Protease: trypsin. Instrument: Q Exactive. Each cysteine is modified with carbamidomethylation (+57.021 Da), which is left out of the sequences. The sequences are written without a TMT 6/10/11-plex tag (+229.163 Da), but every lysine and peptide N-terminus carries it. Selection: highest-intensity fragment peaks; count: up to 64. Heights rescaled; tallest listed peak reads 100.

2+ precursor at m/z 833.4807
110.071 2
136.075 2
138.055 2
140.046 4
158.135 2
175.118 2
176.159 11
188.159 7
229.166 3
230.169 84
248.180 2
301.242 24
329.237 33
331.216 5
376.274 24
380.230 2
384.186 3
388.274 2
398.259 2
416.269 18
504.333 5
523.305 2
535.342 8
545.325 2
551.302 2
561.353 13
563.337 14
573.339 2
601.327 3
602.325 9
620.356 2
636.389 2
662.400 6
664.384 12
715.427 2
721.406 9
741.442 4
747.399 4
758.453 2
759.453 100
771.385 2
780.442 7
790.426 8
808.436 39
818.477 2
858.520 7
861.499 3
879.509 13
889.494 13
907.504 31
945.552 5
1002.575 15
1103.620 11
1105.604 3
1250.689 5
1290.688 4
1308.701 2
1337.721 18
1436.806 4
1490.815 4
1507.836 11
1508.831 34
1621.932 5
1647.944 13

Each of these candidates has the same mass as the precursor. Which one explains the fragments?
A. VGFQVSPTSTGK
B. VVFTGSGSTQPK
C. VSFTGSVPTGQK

C, i.e. VSFTGSVPTGQK.

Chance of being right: 99%
Ions assigned: 230.169 (tag ion) | 301.242 (a1) | 329.237 (b1) | 376.274 (y1) | 384.186 (int. PTGQ) | 388.274 (a2) | 398.259 (b2-18) | 416.269 (b2) | 504.333 (y2) | 535.342 (a3) | 545.325 (b3-18) | 561.353 (y3) | 563.337 (b3) | 636.389 (a4) | 662.400 (y4) | 664.384 (b4) | 721.406 (b5) | 741.442 (y5-18) | 759.453 (y5) | 780.442 (a6) | 790.426 (b6-18) | 808.436 (b6) | 858.520 (y6) | 879.509 (a7) | 889.494 (b7-18) | 907.504 (b7) | 945.552 (y7) | 1002.575 (y8) | 1103.620 (y9) | 1105.604 (b9) | 1250.689 (y10) | 1290.688 (b11) | 1337.721 (y11)